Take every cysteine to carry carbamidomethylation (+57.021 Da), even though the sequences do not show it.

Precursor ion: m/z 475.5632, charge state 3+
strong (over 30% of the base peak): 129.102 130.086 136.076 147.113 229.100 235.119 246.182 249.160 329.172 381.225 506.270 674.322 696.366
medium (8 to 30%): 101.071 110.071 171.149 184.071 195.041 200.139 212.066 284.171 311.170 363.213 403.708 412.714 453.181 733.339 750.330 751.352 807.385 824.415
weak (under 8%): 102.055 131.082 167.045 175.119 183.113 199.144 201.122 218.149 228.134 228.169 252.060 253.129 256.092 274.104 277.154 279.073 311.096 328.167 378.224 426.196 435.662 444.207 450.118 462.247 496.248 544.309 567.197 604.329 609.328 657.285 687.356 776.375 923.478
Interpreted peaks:
- 147.113: y1 +K
- 284.171: y2 +H
- 381.225: y3 +P
- 496.248: y4 +D
- 609.328: y5 +L
- 696.366: y6 +S
- 824.415: y7 +Q
- 412.714: y7(2+)
- 923.478: y8 +V
- 462.247: y8(2+)
- 129.102: y1-18
- 130.086: y1-17
- 363.213: y3-18
- 807.385: y7-17
- 403.708: y7-18(2+)
- 212.066: b2-17
- 256.092: internal-GSE-18
- 274.104: internal-GSE
- 444.207: internal-SEVQ
- 101.071: immonium Q
- 102.055: immonium E
- 110.071: immonium H
Ranked matches:
1. NNGSEVQSLDPHK (firm, 99%)
PTMs: none
Chemical formula: C58H93N19O23
Calculated monoisotopic mass: 1423.6692 Da
Precursor mass error: -1.0 ppm
Backbone bonds with an ion: 8 of 12
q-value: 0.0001
Source protein: Periplasmic oligopeptide-binding protein OppA (oppA, P23843)
Residues: 44-56
Species: Escherichia coli
Measured neutral mass: 1423.668 Da

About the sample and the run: The study's record names Escherichia coli and Bacillus subtilis subsp. subtilis 6051-HGW. Recorded for this sample: strain: K12; material: cells; medium: M9 minimal medium with glucose; treatment: glucose-2-13C labeling; dose: 0% 13C2 glucose (natural abundance). The protease here was trypsin. Precursors were fragmented using HCD; instrument: Q Exactive Plus.